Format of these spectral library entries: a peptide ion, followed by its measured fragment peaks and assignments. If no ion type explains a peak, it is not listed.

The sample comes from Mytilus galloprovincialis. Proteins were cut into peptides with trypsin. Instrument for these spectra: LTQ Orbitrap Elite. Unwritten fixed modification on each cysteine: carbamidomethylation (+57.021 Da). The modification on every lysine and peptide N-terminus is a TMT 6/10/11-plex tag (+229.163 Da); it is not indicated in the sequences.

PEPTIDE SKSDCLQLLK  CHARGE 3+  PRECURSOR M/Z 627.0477
```
230.170; 9999 whole tag,
376.276; 6235 y_1+,
489.361; 4837 y_2+,
602.446; 3239 y_3+,
713.475; 1668 y_4-NH3+,
1277.680; 1616 b_7+,
876.513; 1602 b_4+,
1003.616; 1498 y_6+,
730.500; 1462 y_4+,
1205.668; 1255 y_8+,
1149.629; 1137 b_6+,
317.203; 991 b_1+,
438.763; 783 b_4++,
289.208; 716 a_1+,
1036.542; 639 b_5+,
1118.643; 620 y_7+
```
Confidence: very strong

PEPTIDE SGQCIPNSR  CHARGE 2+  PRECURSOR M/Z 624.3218
```
662.314; 9999 b_4+,
634.318; 6114 a_4+,
230.171; 5052 whole tag,
931.444; 4495 y_8+,
473.247; 4387 y_4+,
502.281; 4119 b_3+,
775.396; 4080 b_5+,
456.221; 3962 y_4-NH3+,
747.406; 3729 a_5+,
175.119; 2724 y_1+,
374.225; 1983 b_2+,
346.118; 1312 int. GQC,
262.152; 995 y_2+,
359.169; 935 y_3-NH3+,
299.135; 819 int. PNS,
317.202; 694 b_1+,
133.043; 628 immonium C(cam),
289.209; 538 a_1+
```
Confidence: very strong

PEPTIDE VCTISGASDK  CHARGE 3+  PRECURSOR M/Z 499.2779
```
230.170; 9999 whole tag,
376.276; 8727 y_1+,
590.318; 7481 b_3+,
489.270; 6400 b_2+,
562.323; 4079 a_3+,
793.429; 3406 y_6+,
329.238; 2990 b_1+,
572.305; 2504 b_3-H2O+,
775.415; 2385 y_6-H2O+,
578.335; 2094 y_3+,
491.303; 1623 y_2+,
688.383; 1604 y_5-H2O+,
706.391; 1481 y_5+,
790.436; 1345 b_5+,
301.244; 1261 a_1+,
703.403; 1189 b_4+,
461.275; 1099 a_2+,
631.360; 660 y_4-H2O+,
133.043; 619 immonium C(cam)
```
Confidence: very strong

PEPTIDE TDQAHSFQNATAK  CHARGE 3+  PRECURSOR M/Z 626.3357
```
645.341; 9999 b_4+,
110.072; 7050 immonium H,
574.304; 3586 b_3+,
548.362; 3051 y_3+,
617.349; 2529 a_4+,
446.245; 2522 b_2+,
376.275; 2307 y_1+,
230.170; 2207 whole tag,
733.443; 1983 y_5+,
619.398; 1833 y_4+,
447.314; 1793 y_2+,
782.402; 1233 b_5+,
120.081; 925 immonium F,
844.467; 785 y_6-NH3+,
861.493; 721 y_6+,
225.098; 618 int. HS,
754.407; 605 a_5+,
101.071; 440 immonium Q,
620.806; 440 b_9-H2O++,
209.104; 380 int. AH
```
Confidence: very strong

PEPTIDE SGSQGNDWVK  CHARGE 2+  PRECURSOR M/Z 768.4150
```
875.404; 9999 b_7+,
230.170; 7455 whole tag,
376.275; 3626 y_1+,
661.422; 3199 y_3+,
1061.482; 2272 b_8+,
475.343; 1530 y_2+,
461.255; 1247 b_3+,
589.314; 1073 b_4+,
1160.549; 985 b_9+,
947.509; 947 y_6+,
317.202; 942 b_1+,
1033.484; 928 a_8+,
561.317; 918 a_4+,
1143.519; 761 b_9-NH3+,
289.207; 693 a_1+,
159.092; 653 immonium W,
646.333; 620 b_5+,
760.381; 556 b_6+,
776.451; 552 y_4+,
732.381; 523 a_6+,
374.223; 462 b_2+,
433.260; 381 a_3+,
101.070; 364 immonium Q
```
Confidence: very strong